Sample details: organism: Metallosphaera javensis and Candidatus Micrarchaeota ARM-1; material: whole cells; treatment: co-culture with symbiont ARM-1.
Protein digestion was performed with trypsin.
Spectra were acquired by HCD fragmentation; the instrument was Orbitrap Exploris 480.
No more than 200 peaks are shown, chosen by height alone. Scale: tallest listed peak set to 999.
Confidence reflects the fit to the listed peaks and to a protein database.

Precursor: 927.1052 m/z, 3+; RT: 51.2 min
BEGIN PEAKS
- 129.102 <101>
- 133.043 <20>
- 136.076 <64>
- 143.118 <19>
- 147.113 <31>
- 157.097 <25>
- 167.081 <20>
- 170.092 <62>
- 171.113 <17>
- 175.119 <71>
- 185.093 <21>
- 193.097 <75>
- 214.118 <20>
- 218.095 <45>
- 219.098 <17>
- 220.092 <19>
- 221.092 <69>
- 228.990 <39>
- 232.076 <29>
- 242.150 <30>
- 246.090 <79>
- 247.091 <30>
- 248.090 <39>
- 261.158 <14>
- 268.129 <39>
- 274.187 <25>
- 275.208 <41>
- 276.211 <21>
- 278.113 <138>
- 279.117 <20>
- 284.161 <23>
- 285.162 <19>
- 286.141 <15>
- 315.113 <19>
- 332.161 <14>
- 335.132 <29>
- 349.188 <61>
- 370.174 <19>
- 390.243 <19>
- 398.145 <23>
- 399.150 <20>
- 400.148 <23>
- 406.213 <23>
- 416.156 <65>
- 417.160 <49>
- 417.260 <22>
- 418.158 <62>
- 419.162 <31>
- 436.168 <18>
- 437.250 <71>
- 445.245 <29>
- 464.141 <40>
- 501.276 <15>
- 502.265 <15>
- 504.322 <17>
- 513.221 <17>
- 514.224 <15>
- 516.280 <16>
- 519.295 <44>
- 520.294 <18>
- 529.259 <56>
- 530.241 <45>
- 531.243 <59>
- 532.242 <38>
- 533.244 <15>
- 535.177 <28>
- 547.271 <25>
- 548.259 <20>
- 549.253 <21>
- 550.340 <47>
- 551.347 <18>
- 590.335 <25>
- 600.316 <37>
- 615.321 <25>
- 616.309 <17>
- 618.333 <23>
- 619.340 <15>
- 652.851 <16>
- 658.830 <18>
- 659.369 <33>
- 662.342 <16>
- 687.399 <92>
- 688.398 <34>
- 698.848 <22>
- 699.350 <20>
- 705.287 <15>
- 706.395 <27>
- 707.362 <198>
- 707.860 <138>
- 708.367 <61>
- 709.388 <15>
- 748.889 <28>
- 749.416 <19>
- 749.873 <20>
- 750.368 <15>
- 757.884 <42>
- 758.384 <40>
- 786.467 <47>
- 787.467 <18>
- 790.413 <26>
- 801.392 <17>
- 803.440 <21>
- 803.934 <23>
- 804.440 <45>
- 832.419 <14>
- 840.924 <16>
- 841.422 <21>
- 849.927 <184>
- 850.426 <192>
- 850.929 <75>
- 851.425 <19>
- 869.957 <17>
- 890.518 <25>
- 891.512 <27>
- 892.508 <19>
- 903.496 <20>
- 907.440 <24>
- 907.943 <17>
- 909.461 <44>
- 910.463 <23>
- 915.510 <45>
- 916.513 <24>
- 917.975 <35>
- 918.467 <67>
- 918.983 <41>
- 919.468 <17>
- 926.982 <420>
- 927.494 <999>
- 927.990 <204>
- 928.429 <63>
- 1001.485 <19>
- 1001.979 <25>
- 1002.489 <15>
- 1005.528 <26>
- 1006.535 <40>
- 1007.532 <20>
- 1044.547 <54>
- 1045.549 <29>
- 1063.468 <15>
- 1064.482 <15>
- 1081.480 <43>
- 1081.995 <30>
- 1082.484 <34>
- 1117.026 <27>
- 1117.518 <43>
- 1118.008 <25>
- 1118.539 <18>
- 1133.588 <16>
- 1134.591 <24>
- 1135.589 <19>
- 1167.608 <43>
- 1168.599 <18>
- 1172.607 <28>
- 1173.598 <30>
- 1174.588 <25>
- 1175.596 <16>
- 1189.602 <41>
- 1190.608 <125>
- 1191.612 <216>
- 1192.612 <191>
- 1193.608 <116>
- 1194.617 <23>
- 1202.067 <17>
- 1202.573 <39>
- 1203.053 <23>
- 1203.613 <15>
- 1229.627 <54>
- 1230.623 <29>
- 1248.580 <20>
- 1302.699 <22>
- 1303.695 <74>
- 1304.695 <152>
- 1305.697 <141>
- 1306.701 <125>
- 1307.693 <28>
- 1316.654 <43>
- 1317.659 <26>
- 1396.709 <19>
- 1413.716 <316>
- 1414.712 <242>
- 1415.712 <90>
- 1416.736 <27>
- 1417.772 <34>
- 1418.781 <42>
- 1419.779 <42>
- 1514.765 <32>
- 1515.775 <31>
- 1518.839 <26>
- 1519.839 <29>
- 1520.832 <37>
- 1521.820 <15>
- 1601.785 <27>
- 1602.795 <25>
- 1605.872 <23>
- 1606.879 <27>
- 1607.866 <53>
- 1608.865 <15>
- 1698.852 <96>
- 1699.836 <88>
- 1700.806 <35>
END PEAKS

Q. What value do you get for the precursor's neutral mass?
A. 2778.294 Da. Working: subtract the proton mass 1.00728 from the m/z, then multiply by 3.

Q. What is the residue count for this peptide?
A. 26 amino acid residues.

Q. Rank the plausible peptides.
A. GYGVGLAC(cam)STDPSTPSGQEEVHLYVR (99%)

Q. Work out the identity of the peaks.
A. 129.102 internal-GV-CO, 133.043 imm(C(cam)), 136.076 imm(Y), 143.118 internal-GL-CO, 157.097 internal-GV, 167.081 internal-PS-H2O, 171.113 internal-GL, 175.119 y1, 185.093 internal-PS, 193.097 a2, 214.118 internal-GVG, 221.092 b2, 232.076 internal-AC(cam), 242.150 internal-GLA, 268.129 internal-PST-H2O, 274.187 y2, 278.113 b3, 279.117 b3 isotope, 286.141 internal-PST, 370.174 internal-PSGQ, 437.250 y3, 550.340 y4, 551.347 y4 isotope, 590.335 a7, 600.316 b7-H2O, 615.321 y10++, 618.333 b7, 619.340 b7 isotope, 658.830 y11++, 687.399 y5, 688.398 y5 isotope, 698.848 y12-NH3++, 699.350 y12-NH3++ isotope, 707.362 y12++, 707.860 y12++ isotope, 708.367 y12++ 2nd isotope, 748.889 y13-H2O++, 757.884 y13++, 758.384 y13++ isotope, 786.467 y6, 787.467 y6 isotope, 801.392 y14++, 840.924 y15-H2O++, 841.422 y15-NH3++, 849.927 y15++, 850.426 y15++ isotope, 850.929 y15++ 2nd isotope, 851.425 y15++ 3rd isotope, 907.440 y16++, 907.943 y16++ isotope, 915.510 y7, 916.513 y7 isotope, 1001.485 y18++, 1001.979 y18++ isotope, 1002.489 y18++ 2nd isotope, 1044.547 y8, 1045.549 y8 isotope, 1063.468 b11-H2O, 1117.026 y20++, 1117.518 y20++ isotope, 1172.607 y9, 1202.067 y22++, 1202.573 y22++ isotope, 1229.627 y10, 1230.623 y10 isotope, 1316.654 y11, 1317.659 y11 isotope, 1413.716 y12, 1414.712 y12 isotope, 1415.712 y12 2nd isotope, 1514.765 y13, 1515.775 y13 isotope, 1601.785 y14, 1602.795 y14 isotope, 1698.852 y15

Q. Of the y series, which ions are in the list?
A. y1, y2, y3, y4, y5, y6, y7, y8, y9, y10, y11, y12, y13, y14, y15, y16, y18, y20 and y22.